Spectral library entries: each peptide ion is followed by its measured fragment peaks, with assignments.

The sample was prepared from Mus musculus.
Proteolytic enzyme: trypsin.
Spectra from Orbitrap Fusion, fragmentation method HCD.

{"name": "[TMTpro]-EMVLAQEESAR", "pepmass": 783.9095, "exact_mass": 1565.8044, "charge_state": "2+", "mass_to_charge": [101.071,109.104,110.071,112.091,121.072,122.052,125.203,136.076,137.628,138.055,145.049,164.148,164.311,168.067,173.493,173.503,175.119,186.077,202.847,204.087,208.466,230.113,230.170,233.128,260.142,261.122,303.139,305.215,353.236,434.258,450.795,451.323,462.230,476.418,476.473,476.519,476.558,476.596,476.629,565.300,584.372,664.367,677.130,705.422,755.404,774.905,777.453,779.371,790.373,808.990,809.470,848.485,1002.521,1133.557,1182.669,1388.647,1404.675,1405.672,1406.676,1409.688,1411.695,1549.620], "height": [4.39,3.15,21.86,3.98,4.19,4.05,4.68,5.32,4.61,7.71,4.90,5.75,5.25,6.43,35.60,100.00,12.81,6.59,4.82,7.05,5.27,6.82,13.93,11.83,5.52,6.16,6.38,14.52,5.66,21.13,18.38,11.19,10.58,7.10,6.45,8.46,9.28,9.18,6.80,17.42,10.28,14.34,6.22,13.96,10.17,7.72,20.14,7.27,8.26,7.05,15.61,11.89,11.46,23.12,12.47,7.75,10.29,55.90,56.31,34.26,38.35,7.03], "annotation": ["imm(Q)","","","","","","","","","","","","","","","","y1","","","","","","","","","","","cleaved tag","","b1","","","y4","","","","","","","b2","","b3","","","","p-H2O(2+)","b4","","y7","","","b5","y9","y10","","","","","","","",""]}
Estimated confidence: secure

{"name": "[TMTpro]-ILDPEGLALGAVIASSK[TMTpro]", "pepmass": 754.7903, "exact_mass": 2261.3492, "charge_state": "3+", "mass_to_charge": [103.866,107.232,120.081,123.748,136.076,138.751,140.312,150.190,153.495,157.938,160.776,161.625,168.107,171.609,173.495,173.505,195.546,220.039,230.171,231.980,296.219,313.225,341.112,360.205,365.173,436.757,451.322,461.723,465.269,476.490,476.532,476.573,476.607,504.150,508.346,521.811,538.354,557.330,566.919,613.873,625.387,642.382,646.413,696.425,719.404,809.510,882.467,928.538,929.529,1042.611,1113.653,1848.546], "height": [5.29,4.78,17.44,5.79,13.88,5.76,6.56,5.87,6.47,6.23,7.29,6.72,7.26,7.43,100.00,84.33,6.69,7.89,8.59,9.05,7.76,8.26,7.20,17.00,8.61,18.08,52.59,8.30,54.74,10.39,14.78,10.77,10.55,8.96,9.03,63.77,21.73,67.19,10.36,24.68,52.29,38.62,45.75,51.71,13.78,33.47,17.52,9.58,80.86,19.20,23.45,11.25], "annotation": ["","","","","","","","","","","","","","","","","","","","","","","","","","","y1","","","","","","","","","","y2","","","","y3","","b3","y4","","y5","","","b6","b7","b8",""]}
Estimated confidence: secure

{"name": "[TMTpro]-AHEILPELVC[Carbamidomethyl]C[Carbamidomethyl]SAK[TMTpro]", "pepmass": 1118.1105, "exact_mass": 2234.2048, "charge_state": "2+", "mass_to_charge": [100.660,111.322,148.493,155.817,173.494,173.504,230.171,256.179,259.193,276.455,305.215,323.226,348.256,368.763,376.253,448.227,451.322,476.802,476.880,485.314,486.317,513.313,522.362,614.360,642.300,642.356,727.444,755.439,769.418,868.525,869.527,929.457,1022.386,1141.605,1337.960,1361.500,1367.708,1368.704,1595.127,1861.968], "height": [6.18,7.23,11.03,10.61,44.63,78.42,15.52,10.69,10.42,10.73,29.64,11.83,13.40,11.09,66.94,14.09,56.79,14.43,17.46,12.46,13.27,44.31,12.27,20.07,14.50,100.00,15.66,68.21,16.78,50.10,54.88,19.92,13.82,12.83,12.01,14.28,22.92,55.96,13.43,13.11], "annotation": ["","","","","","","","","","","cleaved tag","","a1","","b1","","y1","","","a2","","b2","y2","a3","","b3","a4","b4","y4","b5","b5 13C","y5","","y7","","","y9","","",""]}
Estimated confidence: secure

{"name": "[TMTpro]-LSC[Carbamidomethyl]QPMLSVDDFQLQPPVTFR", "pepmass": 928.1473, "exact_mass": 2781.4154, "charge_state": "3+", "mass_to_charge": [101.071,120.081,136.076,159.091,169.134,173.493,173.503,175.119,185.092,197.129,201.123,214.119,226.118,228.135,230.171,244.130,256.129,305.215,327.167,371.241,376.253,388.288,397.214,398.204,411.208,418.301,445.742,451.322,469.241,477.010,477.060,477.099,486.268,489.336,505.332,533.237,540.279,548.373,558.772,565.367,602.423,619.358,665.360,716.410,793.421,833.381,844.468,915.565,940.545,957.556,980.451,1021.514,1085.603,1116.537,1127.691,1134.594,1196.525,1253.684,1366.773,1382.599,1479.847,1694.971,1697.975,1699.980], "height": [9.73,19.90,27.74,9.27,10.60,33.32,96.63,27.42,13.47,9.95,9.47,16.74,13.46,14.64,11.41,17.68,27.19,11.45,48.26,56.83,32.23,15.29,17.42,40.92,15.60,19.49,31.19,39.53,38.56,9.31,15.82,12.17,12.20,22.00,14.50,10.04,29.60,36.04,17.55,9.36,11.44,13.59,10.27,100.00,72.15,20.28,28.52,15.29,10.64,21.41,14.79,22.12,11.01,9.96,11.79,15.64,12.35,24.32,15.15,16.79,11.58,11.86,15.18,20.36], "annotation": ["imm(Q)","imm(F)","","","","","","y1","","","","","","","","","","cleaved tag","","","","","","","","b1","","","","","","","","","b2","","","","","","","y5","b3","y6","b4","","y7","","","y8","","b6","y9","","","b7","","","","","","","",""]}
Estimated confidence: secure

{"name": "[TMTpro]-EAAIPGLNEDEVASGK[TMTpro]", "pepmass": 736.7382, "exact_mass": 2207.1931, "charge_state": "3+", "mass_to_charge": [102.397,108.186,112.611,115.746,122.792,124.090,124.700,125.548,136.076,139.759,144.434,149.766,150.988,152.252,159.442,162.806,164.658,173.497,173.506,230.170,292.777,301.985,305.215,338.298,359.121,382.209,386.041,392.248,451.321,465.247,476.278,476.333,476.371,494.108,505.297,508.344,511.252,538.967,545.960,575.334,576.334,595.376,609.255,626.281,633.948,661.426,666.412,689.418,755.318,758.775,843.488,937.460,956.572,995.657,1081.672,1312.781,1313.763,1315.779,1316.791,1317.795,1460.735,1849.525,1870.535], "height": [2.97,3.11,3.44,3.14,4.06,3.69,3.73,3.42,4.13,4.00,3.34,4.21,4.10,4.17,4.46,4.35,4.46,79.79,11.83,11.19,6.53,5.29,5.44,4.91,6.19,9.57,5.51,5.84,14.32,5.18,5.57,5.00,6.10,6.57,8.78,31.54,6.37,5.30,5.47,7.01,50.54,21.94,6.84,17.41,6.47,10.77,31.96,100.00,6.87,5.89,11.04,8.54,9.90,5.47,9.77,9.20,7.14,5.94,9.88,10.46,5.99,7.17,6.12], "annotation": ["","","","","","","","","","","","","","","","","","","","","","","cleaved tag","","internal NED","internal PGLN","","","y1","","","","","","b2","y2","internal PGLNE","","","","b3","y3","","internal PGLNED","","a4","y4","b4","","","b6","","b7","","","","","","","","","",""]}
Estimated confidence: secure